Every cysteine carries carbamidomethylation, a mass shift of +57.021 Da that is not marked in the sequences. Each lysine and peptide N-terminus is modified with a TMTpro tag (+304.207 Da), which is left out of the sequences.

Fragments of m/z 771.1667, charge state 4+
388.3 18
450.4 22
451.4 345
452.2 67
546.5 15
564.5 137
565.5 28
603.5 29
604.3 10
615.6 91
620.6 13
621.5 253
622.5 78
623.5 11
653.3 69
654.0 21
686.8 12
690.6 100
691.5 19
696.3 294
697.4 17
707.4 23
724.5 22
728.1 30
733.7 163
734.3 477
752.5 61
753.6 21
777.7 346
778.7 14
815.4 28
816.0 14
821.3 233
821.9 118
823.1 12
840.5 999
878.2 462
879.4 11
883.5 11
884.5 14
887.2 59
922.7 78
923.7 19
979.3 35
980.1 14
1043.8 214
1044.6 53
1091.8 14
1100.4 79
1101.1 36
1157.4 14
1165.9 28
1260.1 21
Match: EIEMASEERPPAQALEIMMGLK (99%)
Mods: only the fixed ones
Elemental formula: C121[13C]14H227N29[15N]4O41S3
Theoretical neutral mass: 3080.6205 Da
Precursor error: +5.6 ppm
From protein: Microtubule-associated protein 4 (MAP4, P27816)
Protein's organism: Homo sapiens
Fragment assignments: 451.4 is y1 | 452.2 is y1 M+1 | 564.5 is y2 | 565.5 is y2 M+1 | 603.5 is y3-18 | 604.3 is y3-18 M+1 | 621.5 is y3 | 622.5 is y3 M+1 | 690.6 is b9^2 | 752.5 is y4 | 753.6 is y4 M+1 | 887.2 is b13^2 | 922.7 is b14^2 | 979.3 is b15^2 | 1043.8 is b16^2 | 1165.9 is b18^2

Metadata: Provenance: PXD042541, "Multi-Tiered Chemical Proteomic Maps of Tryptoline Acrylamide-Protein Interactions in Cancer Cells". Species of origin: Homo sapiens. Conditions of this sample: strain: Ramos; material: cells. Protease: trypsin. The fragments were produced by CID. Low-resolution MS/MS; allow 0.5 m/z on fragment masses.